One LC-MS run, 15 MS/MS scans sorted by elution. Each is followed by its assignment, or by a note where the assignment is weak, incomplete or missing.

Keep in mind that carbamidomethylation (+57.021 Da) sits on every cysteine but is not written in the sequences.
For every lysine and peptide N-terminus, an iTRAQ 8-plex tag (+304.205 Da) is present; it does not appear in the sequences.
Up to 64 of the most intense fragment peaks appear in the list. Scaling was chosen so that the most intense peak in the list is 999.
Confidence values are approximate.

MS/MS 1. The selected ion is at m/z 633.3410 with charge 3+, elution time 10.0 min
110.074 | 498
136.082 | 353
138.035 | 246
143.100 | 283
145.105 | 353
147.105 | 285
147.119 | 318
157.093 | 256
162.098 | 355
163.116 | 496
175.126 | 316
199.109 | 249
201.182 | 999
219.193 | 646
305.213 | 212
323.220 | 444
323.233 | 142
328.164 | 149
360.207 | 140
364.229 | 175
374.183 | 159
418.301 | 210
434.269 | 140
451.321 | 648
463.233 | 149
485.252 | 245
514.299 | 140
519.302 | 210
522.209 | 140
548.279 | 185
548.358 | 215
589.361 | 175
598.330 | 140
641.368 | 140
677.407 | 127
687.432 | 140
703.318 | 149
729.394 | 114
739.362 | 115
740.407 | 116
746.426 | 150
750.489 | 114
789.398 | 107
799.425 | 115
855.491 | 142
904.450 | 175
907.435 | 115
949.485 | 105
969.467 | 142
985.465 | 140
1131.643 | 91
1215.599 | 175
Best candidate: unassigned

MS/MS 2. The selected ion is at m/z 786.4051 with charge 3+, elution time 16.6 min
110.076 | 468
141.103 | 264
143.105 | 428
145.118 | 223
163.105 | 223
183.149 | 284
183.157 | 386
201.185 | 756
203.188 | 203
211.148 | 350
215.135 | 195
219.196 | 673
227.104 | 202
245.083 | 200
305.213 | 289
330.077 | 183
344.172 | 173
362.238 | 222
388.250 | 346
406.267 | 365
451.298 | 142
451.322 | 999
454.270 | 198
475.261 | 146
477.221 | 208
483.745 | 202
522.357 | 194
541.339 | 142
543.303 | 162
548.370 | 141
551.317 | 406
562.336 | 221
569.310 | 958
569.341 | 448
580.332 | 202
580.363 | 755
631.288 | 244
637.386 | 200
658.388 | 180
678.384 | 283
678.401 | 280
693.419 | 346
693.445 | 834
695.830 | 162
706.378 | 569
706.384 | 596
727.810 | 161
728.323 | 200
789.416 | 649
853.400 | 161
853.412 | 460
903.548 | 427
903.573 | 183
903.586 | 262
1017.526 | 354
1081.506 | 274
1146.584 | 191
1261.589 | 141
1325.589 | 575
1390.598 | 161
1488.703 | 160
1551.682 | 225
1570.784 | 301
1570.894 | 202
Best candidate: TYHM[Oxidation]IDEDEPILEK
Probability: 90%
Close rivals: none in contention
What each peak is: 451.322 [y1] | 580.363 [y2] | 693.445 [y3] | 903.586 [y5] | 406.267 [b1] | 706.384 [b3] | 853.412 [b4] | 483.745 [b5++] | 1325.589 [b8] | 727.810 [b9++] | 1551.682 [b10] | 551.317 [b2-H2O] | 789.416 [b4-CH4SO] | 1017.526 [b6-CH4SO] | 541.339 [a2] | 678.384 [a3] | 305.213 [intact tag]

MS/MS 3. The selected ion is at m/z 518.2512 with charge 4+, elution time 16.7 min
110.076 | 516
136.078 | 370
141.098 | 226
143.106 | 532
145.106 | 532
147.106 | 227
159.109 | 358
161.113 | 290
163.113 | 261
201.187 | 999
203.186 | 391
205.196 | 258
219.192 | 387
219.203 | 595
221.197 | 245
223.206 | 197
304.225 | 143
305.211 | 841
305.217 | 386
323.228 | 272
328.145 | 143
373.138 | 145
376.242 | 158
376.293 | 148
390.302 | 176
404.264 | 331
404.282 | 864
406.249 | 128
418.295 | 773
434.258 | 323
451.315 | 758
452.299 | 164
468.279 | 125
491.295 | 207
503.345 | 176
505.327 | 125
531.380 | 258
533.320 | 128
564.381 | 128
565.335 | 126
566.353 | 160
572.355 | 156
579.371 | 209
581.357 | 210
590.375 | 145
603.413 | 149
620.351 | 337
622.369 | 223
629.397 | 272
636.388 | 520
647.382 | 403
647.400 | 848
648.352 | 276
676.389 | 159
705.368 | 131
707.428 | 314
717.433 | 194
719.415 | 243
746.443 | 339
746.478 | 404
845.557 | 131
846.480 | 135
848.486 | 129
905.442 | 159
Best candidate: unassigned

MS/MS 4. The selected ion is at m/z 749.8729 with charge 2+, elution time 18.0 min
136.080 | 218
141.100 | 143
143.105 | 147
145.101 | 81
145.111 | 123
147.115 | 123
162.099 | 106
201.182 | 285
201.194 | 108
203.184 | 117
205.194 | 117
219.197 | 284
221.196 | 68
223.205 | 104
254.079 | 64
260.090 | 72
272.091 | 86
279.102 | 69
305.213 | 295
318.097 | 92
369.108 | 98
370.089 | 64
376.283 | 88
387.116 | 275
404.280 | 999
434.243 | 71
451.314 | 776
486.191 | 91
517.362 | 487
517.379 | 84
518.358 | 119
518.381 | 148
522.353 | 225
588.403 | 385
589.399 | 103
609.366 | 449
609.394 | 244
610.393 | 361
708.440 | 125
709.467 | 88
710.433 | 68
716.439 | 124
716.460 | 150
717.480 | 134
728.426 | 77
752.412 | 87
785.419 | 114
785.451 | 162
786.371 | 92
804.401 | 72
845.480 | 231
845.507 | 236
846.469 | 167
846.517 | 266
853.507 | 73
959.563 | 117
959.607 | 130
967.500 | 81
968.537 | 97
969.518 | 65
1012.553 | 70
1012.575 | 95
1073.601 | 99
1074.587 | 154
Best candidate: no reliable match

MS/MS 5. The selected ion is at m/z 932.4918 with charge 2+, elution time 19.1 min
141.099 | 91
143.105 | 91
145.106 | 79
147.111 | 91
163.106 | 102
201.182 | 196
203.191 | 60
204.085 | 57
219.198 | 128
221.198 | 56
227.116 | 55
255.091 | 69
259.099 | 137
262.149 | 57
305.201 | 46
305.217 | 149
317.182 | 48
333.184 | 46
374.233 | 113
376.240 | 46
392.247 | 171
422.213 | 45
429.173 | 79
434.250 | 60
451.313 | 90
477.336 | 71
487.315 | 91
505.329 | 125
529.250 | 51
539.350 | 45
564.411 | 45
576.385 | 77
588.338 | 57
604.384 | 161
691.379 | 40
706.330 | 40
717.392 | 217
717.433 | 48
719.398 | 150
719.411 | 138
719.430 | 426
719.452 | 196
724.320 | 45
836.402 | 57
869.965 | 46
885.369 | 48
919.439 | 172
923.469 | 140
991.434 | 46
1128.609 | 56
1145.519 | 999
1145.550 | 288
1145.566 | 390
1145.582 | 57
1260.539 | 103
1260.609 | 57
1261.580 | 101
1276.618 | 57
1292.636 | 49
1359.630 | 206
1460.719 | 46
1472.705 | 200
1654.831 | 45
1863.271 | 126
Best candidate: not identified

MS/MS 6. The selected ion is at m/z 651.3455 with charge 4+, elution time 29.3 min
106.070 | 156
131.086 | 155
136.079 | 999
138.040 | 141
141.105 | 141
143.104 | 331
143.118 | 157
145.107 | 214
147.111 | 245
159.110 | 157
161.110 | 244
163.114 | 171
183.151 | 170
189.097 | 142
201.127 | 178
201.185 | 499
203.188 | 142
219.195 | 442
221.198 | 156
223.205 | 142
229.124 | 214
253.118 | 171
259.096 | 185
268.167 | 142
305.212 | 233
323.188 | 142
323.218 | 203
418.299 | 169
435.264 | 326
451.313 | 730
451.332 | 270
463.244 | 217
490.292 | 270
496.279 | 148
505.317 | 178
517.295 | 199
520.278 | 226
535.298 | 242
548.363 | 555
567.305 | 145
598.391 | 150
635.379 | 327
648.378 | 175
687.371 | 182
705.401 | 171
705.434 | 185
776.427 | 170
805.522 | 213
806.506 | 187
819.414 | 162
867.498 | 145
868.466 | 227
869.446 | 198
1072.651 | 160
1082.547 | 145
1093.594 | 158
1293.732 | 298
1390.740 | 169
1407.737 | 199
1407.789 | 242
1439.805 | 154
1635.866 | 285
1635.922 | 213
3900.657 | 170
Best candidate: ETLGYVDINLSDAVSNKR
Probability: 85%
Close rivals: none in contention
What each peak is: 1293.732 [y9] | 1407.789 [y10] | 1635.866 [y12] | 535.298 [b2] | 648.378 [b3] | 705.401 [b4] | 868.466 [b5] | 1082.547 [b7] | 1390.740 [y10-NH3] | 517.295 [b2-H2O] | 305.212 [intact tag]

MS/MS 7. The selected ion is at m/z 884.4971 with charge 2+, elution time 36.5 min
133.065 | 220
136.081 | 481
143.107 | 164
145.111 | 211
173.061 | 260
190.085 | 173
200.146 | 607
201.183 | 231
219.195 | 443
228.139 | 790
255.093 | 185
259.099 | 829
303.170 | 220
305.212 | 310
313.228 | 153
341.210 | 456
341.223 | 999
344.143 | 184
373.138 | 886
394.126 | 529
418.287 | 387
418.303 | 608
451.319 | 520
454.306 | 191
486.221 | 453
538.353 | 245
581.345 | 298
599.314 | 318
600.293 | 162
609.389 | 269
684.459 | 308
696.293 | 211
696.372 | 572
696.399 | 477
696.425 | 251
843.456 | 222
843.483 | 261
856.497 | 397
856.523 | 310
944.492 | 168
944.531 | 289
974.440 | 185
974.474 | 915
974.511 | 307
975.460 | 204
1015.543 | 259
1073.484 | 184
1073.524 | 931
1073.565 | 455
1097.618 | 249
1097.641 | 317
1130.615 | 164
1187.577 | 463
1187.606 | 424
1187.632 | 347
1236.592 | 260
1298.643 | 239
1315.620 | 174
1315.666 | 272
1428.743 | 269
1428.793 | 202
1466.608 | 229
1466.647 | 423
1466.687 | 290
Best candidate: not identified

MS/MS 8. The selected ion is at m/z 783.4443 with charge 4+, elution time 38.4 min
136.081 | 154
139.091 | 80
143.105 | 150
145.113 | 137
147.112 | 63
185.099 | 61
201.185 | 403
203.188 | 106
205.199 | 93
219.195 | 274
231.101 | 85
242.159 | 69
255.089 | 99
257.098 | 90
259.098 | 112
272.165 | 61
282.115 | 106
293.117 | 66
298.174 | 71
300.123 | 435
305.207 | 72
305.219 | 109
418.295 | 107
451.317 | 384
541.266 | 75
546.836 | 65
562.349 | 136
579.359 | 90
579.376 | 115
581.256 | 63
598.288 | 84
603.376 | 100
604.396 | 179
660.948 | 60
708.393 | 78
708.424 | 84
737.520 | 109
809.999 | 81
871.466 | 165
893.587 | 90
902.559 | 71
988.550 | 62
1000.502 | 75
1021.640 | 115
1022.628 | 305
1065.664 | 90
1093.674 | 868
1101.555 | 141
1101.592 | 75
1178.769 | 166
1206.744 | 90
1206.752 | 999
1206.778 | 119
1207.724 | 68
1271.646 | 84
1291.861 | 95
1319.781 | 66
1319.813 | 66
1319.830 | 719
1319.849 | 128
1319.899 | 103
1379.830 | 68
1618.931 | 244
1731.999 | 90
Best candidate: KGVEALIPSDLQGLTEYEQK
Probability: 99%
Close rivals: none in contention
What each peak is: 451.317 [y1] | 579.376 [y2] | 708.424 [y3] | 871.466 [y4] | 1101.555 [y6] | 737.520 [b1] | 893.587 [b3] | 1022.628 [b4] | 1093.674 [b5] | 1206.778 [b6] | 1319.849 [b7] | 1618.931 [b10] | 809.999 [b10++] | 562.349 [y2-NH3] | 1178.769 [a6] | 298.174 [internal IPS]

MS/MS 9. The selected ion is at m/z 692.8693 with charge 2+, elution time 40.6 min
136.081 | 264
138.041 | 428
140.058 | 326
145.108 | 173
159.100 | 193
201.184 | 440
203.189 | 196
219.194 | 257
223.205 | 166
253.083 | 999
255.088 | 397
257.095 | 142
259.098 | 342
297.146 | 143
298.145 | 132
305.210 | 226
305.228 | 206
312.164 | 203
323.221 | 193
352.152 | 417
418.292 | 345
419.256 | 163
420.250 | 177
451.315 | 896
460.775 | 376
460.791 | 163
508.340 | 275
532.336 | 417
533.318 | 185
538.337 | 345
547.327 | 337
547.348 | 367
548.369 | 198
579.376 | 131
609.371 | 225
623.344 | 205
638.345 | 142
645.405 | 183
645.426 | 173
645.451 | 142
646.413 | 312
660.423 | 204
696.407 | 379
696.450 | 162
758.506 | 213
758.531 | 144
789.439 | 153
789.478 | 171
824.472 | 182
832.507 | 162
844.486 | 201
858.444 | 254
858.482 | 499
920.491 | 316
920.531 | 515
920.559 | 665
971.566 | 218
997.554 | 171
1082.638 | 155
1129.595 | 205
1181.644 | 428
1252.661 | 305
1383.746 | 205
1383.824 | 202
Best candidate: no confident match

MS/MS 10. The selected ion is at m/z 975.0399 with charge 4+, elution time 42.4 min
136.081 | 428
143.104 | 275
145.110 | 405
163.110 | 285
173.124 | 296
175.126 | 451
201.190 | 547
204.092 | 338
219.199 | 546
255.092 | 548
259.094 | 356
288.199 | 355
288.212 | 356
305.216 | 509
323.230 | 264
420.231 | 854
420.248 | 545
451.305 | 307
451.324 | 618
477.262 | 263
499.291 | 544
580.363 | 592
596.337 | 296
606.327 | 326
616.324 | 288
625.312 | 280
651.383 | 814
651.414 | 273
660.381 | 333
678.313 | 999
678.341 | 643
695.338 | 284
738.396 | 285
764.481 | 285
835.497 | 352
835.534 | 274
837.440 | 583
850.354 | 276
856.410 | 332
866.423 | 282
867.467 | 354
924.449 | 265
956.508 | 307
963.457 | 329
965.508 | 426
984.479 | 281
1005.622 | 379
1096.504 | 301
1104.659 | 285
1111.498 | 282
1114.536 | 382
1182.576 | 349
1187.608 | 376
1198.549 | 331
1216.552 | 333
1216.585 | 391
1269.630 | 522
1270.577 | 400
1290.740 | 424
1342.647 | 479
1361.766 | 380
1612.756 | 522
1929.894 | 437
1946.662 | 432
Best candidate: none found

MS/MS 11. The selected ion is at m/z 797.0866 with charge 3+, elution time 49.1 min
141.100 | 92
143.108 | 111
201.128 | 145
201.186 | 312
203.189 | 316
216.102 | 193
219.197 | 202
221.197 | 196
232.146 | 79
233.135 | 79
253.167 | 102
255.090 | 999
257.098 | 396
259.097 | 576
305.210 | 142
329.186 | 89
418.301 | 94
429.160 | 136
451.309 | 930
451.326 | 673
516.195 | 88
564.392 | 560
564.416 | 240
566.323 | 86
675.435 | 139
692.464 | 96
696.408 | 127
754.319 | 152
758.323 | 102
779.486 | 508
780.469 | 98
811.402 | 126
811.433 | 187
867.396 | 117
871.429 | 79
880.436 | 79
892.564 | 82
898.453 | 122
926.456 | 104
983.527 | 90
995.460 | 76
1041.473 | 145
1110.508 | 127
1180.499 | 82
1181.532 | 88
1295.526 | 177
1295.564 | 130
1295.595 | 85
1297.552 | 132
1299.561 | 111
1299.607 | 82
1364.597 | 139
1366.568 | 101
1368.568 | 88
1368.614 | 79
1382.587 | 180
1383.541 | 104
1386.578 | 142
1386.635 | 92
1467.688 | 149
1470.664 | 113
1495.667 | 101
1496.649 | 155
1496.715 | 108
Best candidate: no reliable match

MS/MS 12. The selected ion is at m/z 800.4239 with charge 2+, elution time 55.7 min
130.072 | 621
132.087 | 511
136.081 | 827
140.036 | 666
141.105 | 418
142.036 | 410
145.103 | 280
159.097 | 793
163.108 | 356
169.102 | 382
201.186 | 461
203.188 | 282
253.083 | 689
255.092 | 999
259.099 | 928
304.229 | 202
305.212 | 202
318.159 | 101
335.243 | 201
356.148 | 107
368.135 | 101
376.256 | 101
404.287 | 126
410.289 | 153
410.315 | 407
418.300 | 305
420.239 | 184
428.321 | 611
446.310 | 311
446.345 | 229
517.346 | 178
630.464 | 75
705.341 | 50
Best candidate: unassigned

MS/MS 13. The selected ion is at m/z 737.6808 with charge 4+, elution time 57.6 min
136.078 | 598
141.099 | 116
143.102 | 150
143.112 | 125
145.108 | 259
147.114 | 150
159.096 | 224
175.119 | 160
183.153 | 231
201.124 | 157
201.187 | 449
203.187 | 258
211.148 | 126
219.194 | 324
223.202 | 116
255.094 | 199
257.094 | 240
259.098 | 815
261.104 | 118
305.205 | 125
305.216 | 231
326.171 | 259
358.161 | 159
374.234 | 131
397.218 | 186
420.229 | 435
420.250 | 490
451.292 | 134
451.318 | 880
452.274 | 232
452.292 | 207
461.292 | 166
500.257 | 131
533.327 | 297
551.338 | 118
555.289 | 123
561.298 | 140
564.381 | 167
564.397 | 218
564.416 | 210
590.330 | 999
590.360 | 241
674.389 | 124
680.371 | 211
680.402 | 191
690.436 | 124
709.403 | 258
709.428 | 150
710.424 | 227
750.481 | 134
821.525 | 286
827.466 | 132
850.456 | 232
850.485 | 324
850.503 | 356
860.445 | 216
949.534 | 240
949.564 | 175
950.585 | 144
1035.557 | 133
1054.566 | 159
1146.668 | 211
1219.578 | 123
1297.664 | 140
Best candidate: DIGFIVYSIGKPLDAWLK
Probability: 90%
Close rivals: none in contention
What each peak is: 451.318 [y1] | 564.397 [y2] | 750.481 [y3] | 821.525 [y4] | 1146.668 [y7] | 590.360 [y15++++] | 533.327 [b2] | 850.503 [b5] | 949.564 [b6] | 326.171 [internal PLD] | 136.078 [immonium Y]

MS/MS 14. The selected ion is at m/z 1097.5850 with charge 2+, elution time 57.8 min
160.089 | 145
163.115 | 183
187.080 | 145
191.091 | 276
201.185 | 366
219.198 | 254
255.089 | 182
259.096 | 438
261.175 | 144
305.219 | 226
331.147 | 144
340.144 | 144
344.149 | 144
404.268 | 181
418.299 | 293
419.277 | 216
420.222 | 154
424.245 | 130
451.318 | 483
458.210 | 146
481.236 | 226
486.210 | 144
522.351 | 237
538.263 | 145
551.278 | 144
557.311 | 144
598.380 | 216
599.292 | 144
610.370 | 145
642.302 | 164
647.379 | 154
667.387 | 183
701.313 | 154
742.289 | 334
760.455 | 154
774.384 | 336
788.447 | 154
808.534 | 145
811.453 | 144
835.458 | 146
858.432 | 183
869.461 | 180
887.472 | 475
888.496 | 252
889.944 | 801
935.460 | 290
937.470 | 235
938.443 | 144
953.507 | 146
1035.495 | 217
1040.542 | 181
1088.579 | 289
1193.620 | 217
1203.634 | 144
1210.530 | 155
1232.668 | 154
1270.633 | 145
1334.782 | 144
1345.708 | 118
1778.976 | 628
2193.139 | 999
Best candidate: not identified

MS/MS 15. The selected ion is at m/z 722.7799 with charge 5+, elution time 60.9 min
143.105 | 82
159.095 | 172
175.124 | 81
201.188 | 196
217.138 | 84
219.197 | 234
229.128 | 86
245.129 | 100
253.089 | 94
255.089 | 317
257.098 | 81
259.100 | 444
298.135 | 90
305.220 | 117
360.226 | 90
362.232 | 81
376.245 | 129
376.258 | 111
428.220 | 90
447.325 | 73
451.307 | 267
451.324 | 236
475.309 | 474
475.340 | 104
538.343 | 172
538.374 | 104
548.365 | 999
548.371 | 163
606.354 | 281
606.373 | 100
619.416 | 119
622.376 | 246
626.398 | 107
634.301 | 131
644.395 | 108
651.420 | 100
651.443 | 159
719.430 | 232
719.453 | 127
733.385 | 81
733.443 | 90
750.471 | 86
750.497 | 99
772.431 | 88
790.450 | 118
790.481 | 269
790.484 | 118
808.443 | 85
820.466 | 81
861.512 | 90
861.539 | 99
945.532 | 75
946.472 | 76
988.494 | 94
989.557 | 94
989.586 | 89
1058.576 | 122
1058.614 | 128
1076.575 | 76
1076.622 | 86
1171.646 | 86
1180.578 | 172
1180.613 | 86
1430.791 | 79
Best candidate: AVMLAAQSIQLGLNDVVVAGGMESMSNAPK
Probability: 90%
Close rivals: none in contention
What each peak is: 451.324 [y1] | 548.371 [y2] | 619.416 [y3] | 733.443 [y4] | 376.245 [b1] | 606.354 [b3] | 719.453 [b4] | 790.481 [b5] | 861.512 [b6] | 989.586 [b7] | 1076.622 [b8] | 1058.614 [b8-H2O] | 447.325 [a2]

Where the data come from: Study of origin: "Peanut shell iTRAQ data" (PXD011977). Sample: Arachis hypogaea. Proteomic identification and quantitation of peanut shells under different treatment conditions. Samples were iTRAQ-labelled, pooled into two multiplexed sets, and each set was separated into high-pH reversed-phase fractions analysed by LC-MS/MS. The sample: run type: fraction series; material: shell; extract: high-pH reversed-phase peptide fraction; itraq channels: mixed treatment conditions. Enzyme used for proteolysis: trypsin. The instrument in this experiment was TripleTOF 5600.